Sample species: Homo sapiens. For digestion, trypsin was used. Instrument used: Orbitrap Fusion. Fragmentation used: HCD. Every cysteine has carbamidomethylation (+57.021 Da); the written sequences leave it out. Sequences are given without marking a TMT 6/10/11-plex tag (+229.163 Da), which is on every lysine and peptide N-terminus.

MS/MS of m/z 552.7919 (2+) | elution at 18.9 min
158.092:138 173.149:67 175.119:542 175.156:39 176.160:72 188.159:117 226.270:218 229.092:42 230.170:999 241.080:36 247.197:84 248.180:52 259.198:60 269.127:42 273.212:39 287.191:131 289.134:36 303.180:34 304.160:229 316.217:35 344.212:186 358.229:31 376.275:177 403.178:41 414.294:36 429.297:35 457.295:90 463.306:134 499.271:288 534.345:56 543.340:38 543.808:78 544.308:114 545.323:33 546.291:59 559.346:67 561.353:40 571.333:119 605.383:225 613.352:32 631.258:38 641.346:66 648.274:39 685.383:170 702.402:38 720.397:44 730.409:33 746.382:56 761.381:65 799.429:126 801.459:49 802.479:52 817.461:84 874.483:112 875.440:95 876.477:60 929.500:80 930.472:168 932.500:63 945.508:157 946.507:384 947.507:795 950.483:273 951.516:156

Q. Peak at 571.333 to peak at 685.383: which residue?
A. The residue mass of asparagine (N) is 114.043, which matches the gap of 114.050.

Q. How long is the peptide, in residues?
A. Number of residues: 7.

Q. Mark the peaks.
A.
m/z 158.09: y1-NH3
m/z 175.12: y1
m/z 230.17: whole tag
m/z 289.13: y2-NH3
m/z 316.22: a1
m/z 344.21: b1
m/z 403.18: y3-NH3
m/z 429.30: a2
m/z 457.30: b2
m/z 543.34: a3
m/z 571.33: b3
m/z 631.26: y5-NH3
m/z 685.38: b4
m/z 761.38: y6
m/z 799.43: b5
m/z 930.47: b6

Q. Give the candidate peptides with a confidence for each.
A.
1) NLNNNMR (prob. 95%)

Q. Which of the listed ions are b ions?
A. b1, b2, b3, b4, b5 and b6.

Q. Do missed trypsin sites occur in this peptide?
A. There are none.

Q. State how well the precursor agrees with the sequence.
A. Theory gives m/z 552.7927; the error is then -1.5 ppm.